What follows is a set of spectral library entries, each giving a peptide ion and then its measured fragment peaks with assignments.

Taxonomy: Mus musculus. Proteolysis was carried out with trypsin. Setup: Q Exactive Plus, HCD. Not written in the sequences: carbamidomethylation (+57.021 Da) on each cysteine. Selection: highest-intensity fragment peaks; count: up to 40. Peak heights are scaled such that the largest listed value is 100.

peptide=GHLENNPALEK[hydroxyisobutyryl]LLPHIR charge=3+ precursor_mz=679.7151
- 110.072 | 13 imm. H
- 129.103 | 8
- 136.076 | 6
- 152.107 | 5
- 167.093 | 9 a2
- 170.118 | 38
- 175.120 | 16 y1
- 178.061 | 9
- 187.145 | 12
- 195.088 | 33 b2
- 235.120 | 11 int PH
- 244.166 | 9
- 261.661 | 14 y4^2
- 288.205 | 7 y2
- 308.172 | 14 b3
- 326.172 | 6 int EK[hydroxyisobutyryl]-H2O
- 333.153 | 11 b6^2
- 344.181 | 5 int EK[hydroxyisobutyryl]
- 381.680 | 9 b7^2
- 382.189 | 10
- 425.265 | 8 y3
- 437.215 | 6 b4
- 457.270 | 6 int LEK[hydroxyisobutyryl]
- 505.291 | 14 y4-NH3
- 522.317 | 100 y4
- 551.262 | 9 b5
- 635.401 | 41 y5
- 648.278 | 9 b6-NH3
- 665.303 | 77 b6
- 748.487 | 47 y6
- 816.360 | 7 b8-NH3
- 833.390 | 21 b8
- 946.476 | 10 b9
- 962.619 | 31 y7
- 1073.655 | 7 y8-H2O
- 1075.515 | 17 b10
- 1091.660 | 37 y8
- 1093.563 | 7
- 1204.743 | 26 y9
- 1289.665 | 6 b11
Chance of being right: 0.90